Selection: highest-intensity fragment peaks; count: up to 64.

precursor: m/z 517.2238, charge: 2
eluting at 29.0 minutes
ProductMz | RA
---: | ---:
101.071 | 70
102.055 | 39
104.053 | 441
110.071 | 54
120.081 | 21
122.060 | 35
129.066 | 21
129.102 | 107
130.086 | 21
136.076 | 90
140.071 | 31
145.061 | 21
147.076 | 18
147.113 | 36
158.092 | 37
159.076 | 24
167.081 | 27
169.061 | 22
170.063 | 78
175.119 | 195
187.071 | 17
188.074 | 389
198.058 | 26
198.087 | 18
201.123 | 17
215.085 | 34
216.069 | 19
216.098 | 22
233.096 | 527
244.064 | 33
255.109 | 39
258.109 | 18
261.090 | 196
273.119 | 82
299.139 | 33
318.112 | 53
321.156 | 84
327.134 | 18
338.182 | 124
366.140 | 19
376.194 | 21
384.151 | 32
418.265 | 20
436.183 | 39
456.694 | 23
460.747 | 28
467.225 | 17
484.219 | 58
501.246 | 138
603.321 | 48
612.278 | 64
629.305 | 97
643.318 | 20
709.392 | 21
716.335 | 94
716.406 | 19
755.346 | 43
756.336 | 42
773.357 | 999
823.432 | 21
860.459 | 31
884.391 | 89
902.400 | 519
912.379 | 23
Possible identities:
1. MEGSQYYR | 99%
Modified residues: none
Chemical formula: C44H64N12O15S
Mass error: -0.4 ppm
Matched intensity: 77%
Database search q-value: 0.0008
From protein: Carbonic anhydrase (BVRB_7g179200, A0A0J8B744)
Residues: 200-207
Protein's organism: Beta vulgaris
Measured neutral mass: 1032.433 Da
Fragment matches: y1 at 175.119, y2 at 338.182, y3 at 501.246, y4 at 629.305, y5 at 716.335, y6 at 773.357, y7 at 902.400, b2 at 261.090, b3 at 318.112, y1-NH3 at 158.092, y2-NH3 at 321.156, y3-NH3 at 484.219, y4-NH3 at 612.278, y6-H2O at 755.346, y6-NH3 at 756.336, y7-H2O at 884.391, a2 at 233.096, int GS at 145.061, int EG-CO at 159.076, int EG-H2O at 169.061, int EG at 187.071, int SQ-H2O at 198.087, int SQ at 216.098, int GSQ-H2O at 255.109, int GSQ at 273.119, int YY-CO at 299.139, int YY at 327.134, int GSQY at 436.183, Q immonium at 101.071, E immonium at 102.055, M immonium at 104.053, Y immonium at 136.076

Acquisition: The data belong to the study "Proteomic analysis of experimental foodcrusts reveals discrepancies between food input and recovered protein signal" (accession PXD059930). Foodcrust extracted in 6 M GuHCl, reduced/alkylated (TCEP/CAA), SP3 bead clean-up, trypsin digestion, C18 ZipTip desalting; nanoLC C18 on Orbitrap Fusion, positive mode DDA top12, HCD. Digestion of the proteins employed trypsin. The peptide ions were fragmented by HCD; the mass spectrometer was Orbitrap Fusion.